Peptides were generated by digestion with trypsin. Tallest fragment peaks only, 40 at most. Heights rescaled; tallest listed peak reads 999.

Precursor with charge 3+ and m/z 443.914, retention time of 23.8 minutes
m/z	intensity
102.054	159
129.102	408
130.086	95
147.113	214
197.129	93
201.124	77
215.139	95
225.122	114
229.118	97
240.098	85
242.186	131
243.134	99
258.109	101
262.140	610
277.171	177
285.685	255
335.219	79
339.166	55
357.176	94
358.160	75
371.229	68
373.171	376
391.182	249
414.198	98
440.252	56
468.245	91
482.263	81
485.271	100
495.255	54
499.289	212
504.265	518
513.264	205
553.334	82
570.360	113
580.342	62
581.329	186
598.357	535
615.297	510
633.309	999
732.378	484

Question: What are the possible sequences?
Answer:
1. LKEQVVELEDK - 99%

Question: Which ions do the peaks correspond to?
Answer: y1 +K 147.11, y2 +D 262.14, y3 +E 391.18, y4 +L 504.27, y5 +E 633.31, y6 +V 732.38, b2 +LK 242.19, b3 +E 371.23, b4 +Q 499.29, b5 +V 598.36, y1-H2O 129.10, y1-NH3 130.09, y3-H2O 373.17, y5-H2O 615.30, b4-NH3 482.26, b5-H2O 580.34, b5-NH3 581.33, a5 570.36, int. VE-CO 201.12, int. EL-CO 215.14, int. EL-H2O 225.12, int. VE 229.12, int. EQ-H2O 240.10, int. EL 243.13, int. EQ 258.11, int. EQV-H2O 339.17, int. EQV 357.18, int. LED 358.16, int. KEQV 485.27, immonium E 102.05